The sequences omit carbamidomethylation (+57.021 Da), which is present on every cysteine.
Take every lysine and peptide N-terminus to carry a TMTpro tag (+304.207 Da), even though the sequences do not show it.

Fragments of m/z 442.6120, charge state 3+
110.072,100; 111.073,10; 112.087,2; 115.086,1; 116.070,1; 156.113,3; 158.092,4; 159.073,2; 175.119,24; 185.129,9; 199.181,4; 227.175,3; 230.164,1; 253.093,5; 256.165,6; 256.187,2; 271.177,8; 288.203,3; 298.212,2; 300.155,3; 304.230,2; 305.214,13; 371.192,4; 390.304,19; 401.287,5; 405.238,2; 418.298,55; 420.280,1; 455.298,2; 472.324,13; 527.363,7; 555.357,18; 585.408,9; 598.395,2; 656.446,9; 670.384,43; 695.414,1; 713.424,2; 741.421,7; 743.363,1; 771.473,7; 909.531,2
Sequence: LHN(+0.98)ALALIR (confidence 99%)
PTMs: deamidation on N3
Matched intensity: 95%
Cleavages seen: 8 of 8
Source protein: Peroxisomal bifunctional enzyme (EHHADH, Q08426)
Residues: 7-15
Species: Homo sapiens
Fragment assignments:
110.072,100 (imm(H)); 111.073,10 (imm(H) iso1); 112.087,2 (imm(R-NH3)); 115.086,1 (?); 116.070,1 (?); 156.113,3 (?); 158.092,4 (y(1)-NH3); 159.073,2 (?); 175.119,24 (y(1)); 185.129,9 (internal-AL); 199.181,4 (internal-LI-CO); 227.175,3 (internal-LI); 230.164,1 (?); 253.093,5 (internal-HN(+0.98)); 256.165,6 (internal-ALA); 256.187,2 (?); 271.177,8 (y(2)-NH3); 288.203,3 (y(2)); 298.212,2 (internal-LAL); 300.155,3 (internal-N(+0.98)AL); 304.230,2 (?); 305.214,13 (intact tag); 371.192,4 (internal-N(+0.98)ALA); 390.304,19 (a(1)); 401.287,5 (y(3)); 405.238,2 (?); 418.298,55 (b(1)); 420.280,1 (?); 455.298,2 (y(4)-NH3); 472.324,13 (y(4)); 527.363,7 (a(2)); 555.357,18 (b(2)); 585.408,9 (y(5)); 598.395,2 (?); 656.446,9 (y(6)); 670.384,43 (b(3)); 695.414,1 (?); 713.424,2 (a(4)); 741.421,7 (b(4)); 743.363,1 (?); 771.473,7 (y(7)); 909.531,2 (?)

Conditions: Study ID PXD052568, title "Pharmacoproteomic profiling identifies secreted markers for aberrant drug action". The material is from Homo sapiens. Recorded for this sample: strain: HepaRG. Proteins were digested with trypsin.